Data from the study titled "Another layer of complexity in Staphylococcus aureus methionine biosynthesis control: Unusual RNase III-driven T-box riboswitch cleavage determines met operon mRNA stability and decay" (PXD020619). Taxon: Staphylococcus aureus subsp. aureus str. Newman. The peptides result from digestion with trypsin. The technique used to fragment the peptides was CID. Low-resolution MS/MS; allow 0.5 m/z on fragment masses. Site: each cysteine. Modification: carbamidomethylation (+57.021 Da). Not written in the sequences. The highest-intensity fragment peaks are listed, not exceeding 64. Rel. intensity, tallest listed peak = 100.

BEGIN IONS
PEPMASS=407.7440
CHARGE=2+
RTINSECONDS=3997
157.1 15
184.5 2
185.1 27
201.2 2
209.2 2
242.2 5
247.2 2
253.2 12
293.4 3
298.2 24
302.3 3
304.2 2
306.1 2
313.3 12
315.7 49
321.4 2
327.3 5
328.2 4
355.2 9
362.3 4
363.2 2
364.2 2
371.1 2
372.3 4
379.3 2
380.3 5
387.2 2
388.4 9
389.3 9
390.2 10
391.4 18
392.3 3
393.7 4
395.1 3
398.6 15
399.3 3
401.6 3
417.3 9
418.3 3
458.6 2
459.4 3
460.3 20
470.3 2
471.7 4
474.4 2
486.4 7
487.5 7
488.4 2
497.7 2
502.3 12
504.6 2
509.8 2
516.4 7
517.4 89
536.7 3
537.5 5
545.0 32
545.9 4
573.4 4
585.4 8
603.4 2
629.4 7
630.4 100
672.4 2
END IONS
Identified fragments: 242.2: y2 +GR[+10.0083], 313.3: y3 +A, 460.3: y4 +F, 517.4: y5 +G, 630.4: y6 +I, 315.7: y6++, 298.2: b3 +ALI, 355.2: b4 +G, 502.3: b5 +F, 573.4: b6 +A, 157.1: a2, 327.3: a4, 185.1: y1 or b2
ID: ALIGFAGR[+10.0083] (prob. 0.99)
PTMs: a heavy SILAC label on R8
Formula: C31[13C]6H61N7[15N]4O9
Calculated monoisotopic mass: 813.4736 Da
Precursor mass error: -0.2 ppm
Intensity explained: 59%
Bonds covered: 5 of 7
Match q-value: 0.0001
Measured neutral mass: 813.473 Da